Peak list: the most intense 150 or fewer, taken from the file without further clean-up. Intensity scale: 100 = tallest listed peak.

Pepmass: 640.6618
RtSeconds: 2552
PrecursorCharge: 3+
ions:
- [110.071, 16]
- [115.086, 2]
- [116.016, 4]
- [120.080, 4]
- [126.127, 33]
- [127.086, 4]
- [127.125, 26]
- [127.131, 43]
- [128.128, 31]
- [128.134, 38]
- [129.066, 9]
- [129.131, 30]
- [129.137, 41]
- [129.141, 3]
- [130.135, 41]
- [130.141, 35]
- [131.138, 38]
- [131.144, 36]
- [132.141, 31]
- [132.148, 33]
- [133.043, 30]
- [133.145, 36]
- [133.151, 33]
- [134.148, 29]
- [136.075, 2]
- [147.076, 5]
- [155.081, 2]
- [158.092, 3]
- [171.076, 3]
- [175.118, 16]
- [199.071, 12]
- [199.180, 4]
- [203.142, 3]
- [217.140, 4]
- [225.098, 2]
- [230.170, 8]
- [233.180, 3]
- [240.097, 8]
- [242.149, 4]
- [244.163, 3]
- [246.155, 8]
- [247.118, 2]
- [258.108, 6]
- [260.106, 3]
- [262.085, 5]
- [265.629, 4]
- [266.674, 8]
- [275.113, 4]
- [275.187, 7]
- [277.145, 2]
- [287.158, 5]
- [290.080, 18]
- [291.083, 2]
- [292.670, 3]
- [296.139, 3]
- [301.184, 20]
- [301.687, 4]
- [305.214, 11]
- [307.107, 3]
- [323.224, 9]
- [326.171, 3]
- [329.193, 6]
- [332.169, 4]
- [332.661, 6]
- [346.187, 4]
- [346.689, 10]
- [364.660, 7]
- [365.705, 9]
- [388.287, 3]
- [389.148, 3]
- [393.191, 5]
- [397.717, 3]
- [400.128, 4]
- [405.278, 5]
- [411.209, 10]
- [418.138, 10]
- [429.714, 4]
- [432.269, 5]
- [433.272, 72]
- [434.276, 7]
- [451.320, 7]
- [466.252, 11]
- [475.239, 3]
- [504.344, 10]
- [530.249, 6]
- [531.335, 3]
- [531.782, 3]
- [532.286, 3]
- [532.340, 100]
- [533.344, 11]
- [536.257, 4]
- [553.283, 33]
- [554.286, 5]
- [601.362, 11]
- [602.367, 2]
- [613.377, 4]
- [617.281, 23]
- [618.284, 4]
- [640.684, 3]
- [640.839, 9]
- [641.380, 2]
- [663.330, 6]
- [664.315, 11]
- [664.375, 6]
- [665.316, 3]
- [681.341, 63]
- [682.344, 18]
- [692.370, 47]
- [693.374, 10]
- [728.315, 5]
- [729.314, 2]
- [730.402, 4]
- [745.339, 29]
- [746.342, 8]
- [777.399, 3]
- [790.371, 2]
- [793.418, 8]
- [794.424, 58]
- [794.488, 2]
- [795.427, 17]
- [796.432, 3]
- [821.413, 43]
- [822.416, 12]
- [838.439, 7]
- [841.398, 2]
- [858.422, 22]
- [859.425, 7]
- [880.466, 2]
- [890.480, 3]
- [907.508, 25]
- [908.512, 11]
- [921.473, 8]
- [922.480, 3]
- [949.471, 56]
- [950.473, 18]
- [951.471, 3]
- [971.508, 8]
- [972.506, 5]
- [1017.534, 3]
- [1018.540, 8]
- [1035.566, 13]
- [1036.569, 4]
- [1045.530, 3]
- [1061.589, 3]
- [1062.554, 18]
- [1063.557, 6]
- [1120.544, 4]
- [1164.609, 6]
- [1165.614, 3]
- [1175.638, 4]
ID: (tmtpro)-QVC(cam)EQLIQSHM(ox)AR
Posterior probability: 0.99
Other contenders: none
PTMs: a TMTpro tag on the N-terminus, carbamidomethylation on C3 and oxidation on M11
Chemical formula: C73[13C]7H135N23[15N]2O25S2
Mass error: -2.2 ppm
Bond coverage: 12 of 12
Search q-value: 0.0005
From protein: Collagen alpha-1(XIV) chain (COL14A1, Q05707)
Residues: 1622-1634
Neutral mass: 1918.964 Da
Annotation:
| m/z | ion |
|---|---|
| 175.12 | y1 |
| 246.16 | y2 |
| 393.19 | y3 |
| 530.25 | y4 |
| 265.63 | y4++ |
| 617.28 | y5 |
| 745.34 | y6 |
| 858.42 | y7 |
| 429.71 | y7++ |
| 971.51 | y8 |
| 433.27 | b1 |
| 532.34 | b2 |
| 692.37 | b3 |
| 821.41 | b4 |
| 949.47 | b5 |
| 1062.55 | b6 |
| 1175.64 | b7 |
| 158.09 | y1-NH3 |
| 329.19 | y3-CH4SO |
| 466.25 | y4-CH4SO |
| 553.28 | y5-CH4SO |
| 681.34 | y6-CH4SO |
| 728.32 | y6-NH3 |
| 364.66 | y6-NH3++ |
| 794.42 | y7-CH4SO |
| 841.40 | y7-NH3 |
| 397.72 | y7-CH4SO++ |
| 907.51 | y8-CH4SO |
| 1035.57 | y9-CH4SO |
| 1164.61 | y10-CH4SO |
| 1045.53 | b6-NH3 |
| 405.28 | a1 |
| 504.34 | a2 |
| 664.38 | a3 |
| 793.42 | a4 |
| 921.47 | a5 |
| 225.10 | SH internal |
| 240.10 | EQ-H2O internal |
| 242.15 | QL internal |
| 258.11 | EQ internal |
| 260.11 | VC(cam) internal |
| 262.09 | C(cam)E-CO internal |
| 290.08 | C(cam)E internal |
| 389.15 | VC(cam)E internal |
| 400.13 | C(cam)EQ-H2O internal |
| 418.14 | C(cam)EQ internal |
| 110.07 | immonium H |
| 133.04 | immonium C(cam) |
| 305.21 | cleaved tag |
| 126.13 | tag reporter |
| 127.13 | tag reporter |
| 127.13 | tag reporter |
| 128.13 | tag reporter |
| 128.13 | tag reporter |
| 129.13 | tag reporter |
| 129.14 | tag reporter |
| 129.14 | tag reporter |
| 130.14 | tag reporter |
| 130.14 | tag reporter |
| 131.14 | tag reporter |
| 131.14 | tag reporter |
| 132.14 | tag reporter |
| 132.15 | tag reporter |
| 133.15 | tag reporter |
| 133.15 | tag reporter |
| 134.15 | tag reporter |
| 291.08 | C(cam)E internal M+1 |
| 434.28 | b1 M+1 |
| 533.34 | b2 M+1 |
| 554.29 | y5-CH4SO M+1 |
| 618.28 | y5 M+1 |
| 682.34 | y6-CH4SO M+1 |
| 693.37 | b3 M+1 |
| 729.31 | y6-NH3 M+1 |
| 746.34 | y6 M+1 |
| 795.43 | y7-CH4SO M+1 |
| 796.43 | y7-CH4SO M+2 |
| 822.42 | b4 M+1 |
| 859.43 | y7 M+1 |
| 908.51 | y8-CH4SO M+1 |
| 922.48 | a5 M+1 |
| 950.47 | b5 M+1 |
| 951.47 | b5 M+2 |
| 972.51 | y8 M+1 |
| 1036.57 | y9-CH4SO M+1 |
| 1063.56 | b6 M+1 |
| 1165.61 | y10-CH4SO M+1 |

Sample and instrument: Origin (species): Homo sapiens. Digestion: trypsin. Tandem mass spectra were obtained on Orbitrap Exploris 480 by means of HCD fragmentation.